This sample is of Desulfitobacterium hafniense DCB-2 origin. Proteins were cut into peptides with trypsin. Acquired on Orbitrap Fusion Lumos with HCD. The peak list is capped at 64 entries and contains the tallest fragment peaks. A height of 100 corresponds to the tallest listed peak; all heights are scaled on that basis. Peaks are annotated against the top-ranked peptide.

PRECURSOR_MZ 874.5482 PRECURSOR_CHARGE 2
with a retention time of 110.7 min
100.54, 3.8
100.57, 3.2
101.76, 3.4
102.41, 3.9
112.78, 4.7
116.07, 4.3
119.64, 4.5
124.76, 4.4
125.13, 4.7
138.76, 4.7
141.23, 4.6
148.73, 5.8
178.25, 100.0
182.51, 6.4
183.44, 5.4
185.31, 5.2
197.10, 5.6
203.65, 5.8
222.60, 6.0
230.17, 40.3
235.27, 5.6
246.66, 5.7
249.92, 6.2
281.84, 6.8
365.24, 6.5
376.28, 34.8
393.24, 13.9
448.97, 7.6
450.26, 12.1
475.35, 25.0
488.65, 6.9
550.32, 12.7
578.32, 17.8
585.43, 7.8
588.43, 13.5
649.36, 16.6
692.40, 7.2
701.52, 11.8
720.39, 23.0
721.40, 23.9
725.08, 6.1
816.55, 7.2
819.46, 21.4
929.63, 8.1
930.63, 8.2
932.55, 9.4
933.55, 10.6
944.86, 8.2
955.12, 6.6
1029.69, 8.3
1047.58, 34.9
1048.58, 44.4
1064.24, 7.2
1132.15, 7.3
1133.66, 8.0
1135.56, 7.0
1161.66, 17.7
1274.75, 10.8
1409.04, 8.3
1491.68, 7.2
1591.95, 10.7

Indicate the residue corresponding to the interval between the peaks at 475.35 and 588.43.
The step is 113.08; leucine or isoleucine (L/I) has residue mass 113.08 and matches it.

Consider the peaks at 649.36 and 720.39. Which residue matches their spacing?
They sit 71.03 apart, and that matches alanine (A) (residue mass 71.04).

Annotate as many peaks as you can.
230.17 = tag ion, 365.24 = a1, 376.28 = y1, 393.24 = b1, 450.26 = b2, 475.35 = y2, 550.32 = a3, 578.32 = b3, 588.43 = y3, 649.36 = b4, 692.40 = a5, 701.52 = y4, 720.39 = b5, 816.55 = y5, 819.46 = b6, 929.63 = y6, 930.63 = y6 iso1, 932.55 = b7, 933.55 = b7 iso1, 1047.58 = b8, 1048.58 = b8 iso1

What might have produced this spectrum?
[TMT6plex]-YGQAAVLDIIVK[TMT6plex] (99%)